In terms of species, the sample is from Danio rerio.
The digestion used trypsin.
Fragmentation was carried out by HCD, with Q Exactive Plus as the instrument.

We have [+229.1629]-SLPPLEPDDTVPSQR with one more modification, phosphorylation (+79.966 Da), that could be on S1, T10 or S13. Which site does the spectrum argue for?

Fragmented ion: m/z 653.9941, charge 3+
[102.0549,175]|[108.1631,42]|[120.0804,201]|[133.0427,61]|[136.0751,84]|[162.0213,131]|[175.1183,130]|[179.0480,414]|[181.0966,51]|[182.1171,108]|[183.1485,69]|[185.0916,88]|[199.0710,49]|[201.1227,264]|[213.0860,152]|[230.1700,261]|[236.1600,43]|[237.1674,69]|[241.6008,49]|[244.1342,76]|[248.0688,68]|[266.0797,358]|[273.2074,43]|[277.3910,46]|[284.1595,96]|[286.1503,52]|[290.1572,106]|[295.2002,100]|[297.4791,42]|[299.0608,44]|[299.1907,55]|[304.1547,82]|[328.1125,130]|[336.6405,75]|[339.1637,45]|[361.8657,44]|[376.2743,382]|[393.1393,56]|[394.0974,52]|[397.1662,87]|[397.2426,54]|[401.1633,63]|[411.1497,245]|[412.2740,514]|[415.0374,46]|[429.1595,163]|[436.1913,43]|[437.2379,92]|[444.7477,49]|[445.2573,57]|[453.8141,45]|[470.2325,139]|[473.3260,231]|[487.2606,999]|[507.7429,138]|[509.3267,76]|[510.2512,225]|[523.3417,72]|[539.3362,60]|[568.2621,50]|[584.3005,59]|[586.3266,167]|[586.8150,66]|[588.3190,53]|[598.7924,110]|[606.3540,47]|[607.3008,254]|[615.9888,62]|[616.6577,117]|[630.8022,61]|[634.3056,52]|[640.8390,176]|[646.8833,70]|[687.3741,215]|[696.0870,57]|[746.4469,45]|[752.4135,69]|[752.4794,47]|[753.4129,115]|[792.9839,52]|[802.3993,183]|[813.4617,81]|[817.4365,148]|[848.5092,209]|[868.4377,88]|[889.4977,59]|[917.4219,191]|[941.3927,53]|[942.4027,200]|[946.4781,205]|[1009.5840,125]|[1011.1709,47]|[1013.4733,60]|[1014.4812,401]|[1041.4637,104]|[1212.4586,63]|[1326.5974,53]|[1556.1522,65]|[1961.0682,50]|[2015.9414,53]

The modification lies on S1, hence [+229.1629]-S[+79.9663]LPPLEPDDTVPSQR. Compatible with b2 at 510.2512, b3 at 607.3008 and y9 at 1014.4812: S1. Not compatible: T10. Placement on S1 fits y4 at 487.2606, b3 at 607.3008 and y9 at 1014.4812; placement on S13 does not.

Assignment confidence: confident, 99%
Peak annotations: y4 (487.2606), b2-H3PO4 (412.2740), y9 (1014.4812), cleaved tag (230.1700), b3 (607.3008), b2 (510.2512), y6 (687.3741), b6-H3PO4 (848.5092), b6 (946.4781), y8 (917.4219), y7 (802.3993), imm. E (102.0549), y5 (586.3266), int PDDT (429.1595), b5 (817.4365), y4-NH3 (470.2325), y9^2+ (507.7429), y1 (175.1183), int PDD (328.1125), int VPS (284.1595), int PPLE (437.2379), b1 (397.1662), b3-H3PO4 (509.3267), y4^2+ (244.1342), y2-NH3 (286.1503)